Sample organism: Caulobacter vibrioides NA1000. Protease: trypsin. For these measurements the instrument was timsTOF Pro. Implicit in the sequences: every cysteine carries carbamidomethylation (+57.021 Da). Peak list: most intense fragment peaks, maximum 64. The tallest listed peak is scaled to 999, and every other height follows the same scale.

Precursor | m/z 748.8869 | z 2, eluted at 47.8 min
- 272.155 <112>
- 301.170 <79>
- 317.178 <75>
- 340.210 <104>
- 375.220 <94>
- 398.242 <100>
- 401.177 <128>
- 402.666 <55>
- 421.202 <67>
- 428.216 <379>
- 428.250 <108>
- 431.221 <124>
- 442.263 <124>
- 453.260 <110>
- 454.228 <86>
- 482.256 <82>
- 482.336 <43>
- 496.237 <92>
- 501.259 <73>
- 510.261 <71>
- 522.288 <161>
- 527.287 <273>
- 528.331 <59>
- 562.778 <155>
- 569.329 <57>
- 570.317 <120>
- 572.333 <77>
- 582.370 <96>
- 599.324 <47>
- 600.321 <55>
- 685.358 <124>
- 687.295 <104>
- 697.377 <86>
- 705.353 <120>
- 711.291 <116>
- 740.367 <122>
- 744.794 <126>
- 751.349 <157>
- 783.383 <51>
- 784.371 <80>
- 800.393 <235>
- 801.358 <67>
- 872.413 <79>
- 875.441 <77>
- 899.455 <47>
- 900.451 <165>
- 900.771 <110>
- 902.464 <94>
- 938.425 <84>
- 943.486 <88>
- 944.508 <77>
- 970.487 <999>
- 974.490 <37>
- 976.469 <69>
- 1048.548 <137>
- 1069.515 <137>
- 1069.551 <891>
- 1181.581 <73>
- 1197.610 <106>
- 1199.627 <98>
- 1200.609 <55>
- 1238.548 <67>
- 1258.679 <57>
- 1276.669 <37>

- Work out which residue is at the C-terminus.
  K = lysine.

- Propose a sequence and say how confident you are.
  ADLQVAVDYFDIK
Probability: 0.99

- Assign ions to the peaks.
  970.49 y8+, 1069.55 y9+, 428.22 b4+, 527.29 b5+, 800.39 y6+, 522.29 y4+, 685.36 y5+, 740.37 prec-NH3++, 272.16 a3+, 1197.61 y10+, 398.24 int(QVAV), 375.22 y3+, 697.38 b7+, 510.26 b5-NH3+, 899.46 y7+

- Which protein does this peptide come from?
  TonB-dependent outer membrane receptor (CCNA_01155, A0A0H3C8S1), residues 744 to 756.

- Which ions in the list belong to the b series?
  b4, b5 and b7.

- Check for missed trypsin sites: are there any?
  The peptide contains none.

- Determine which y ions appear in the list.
  y3, y4, y5, y6, y7, y8, y9 and y10.